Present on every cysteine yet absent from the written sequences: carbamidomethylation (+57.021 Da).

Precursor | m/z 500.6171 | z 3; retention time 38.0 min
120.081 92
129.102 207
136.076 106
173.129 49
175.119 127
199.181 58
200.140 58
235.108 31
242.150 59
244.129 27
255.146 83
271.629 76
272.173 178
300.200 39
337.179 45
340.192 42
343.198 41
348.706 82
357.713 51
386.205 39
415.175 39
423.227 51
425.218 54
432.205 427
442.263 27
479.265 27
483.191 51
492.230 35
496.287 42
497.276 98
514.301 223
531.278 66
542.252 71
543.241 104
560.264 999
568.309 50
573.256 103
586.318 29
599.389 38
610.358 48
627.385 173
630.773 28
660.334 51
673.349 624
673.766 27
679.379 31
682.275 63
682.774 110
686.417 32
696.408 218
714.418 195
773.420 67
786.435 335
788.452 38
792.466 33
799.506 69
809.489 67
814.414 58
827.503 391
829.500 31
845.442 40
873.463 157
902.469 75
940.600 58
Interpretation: KIGTNLSLIQCPR
Estimated confidence: 99%
Other candidates: -
Modifications: only the fixed ones
Formula: C64H114N20O19S
Monoisotopic mass: 1498.8290 Da
Precursor mass error: +0.3 ppm
Intensity explained: 71%
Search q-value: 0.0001
Protein: Mitochondrial fission regulator 1 (MTFR1, Q15390)
Neutral mass: 1498.829 Da
Peaks accounted for:
  175.119 y1 +R
  272.173 y2 +P
  432.205 y3 +C
  560.264 y4 +Q
  673.349 y5 +I
  337.179 y5++
  786.435 y6 +L
  873.463 y7 +S
  514.301 b5
  627.385 b6 +L
  714.418 b7 +S
  357.713 b7++
  827.503 b8 +L
  255.146 y2-NH3
  415.175 y3-NH3
  542.252 y4-H2O
  543.241 y4-NH3
  496.287 b5-H2O
  497.276 b5-NH3
  610.358 b6-NH3
  696.408 b7-H2O
  348.706 b7-H2O++
  809.489 b8-H2O
  599.389 a6
  799.506 a8
  242.150 internal IQ
  386.205 internal IGTN

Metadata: Origin (species): Homo sapiens. Sample conditions: strain: HAP1; material: cells; genotype: ADO knockout, transfected with JUNB-FLAG plasmid; health: chronic myelogenous leukemia derived cell line; treatment: non-targeting control siRNA; dose: 25 nM siRNA; medium: IMDM; extract: JUNB-FLAG immunoprecipitation (Flag-Trap), Arg-C digest. MS2 spectra: HCD, acquired on Orbitrap Eclipse.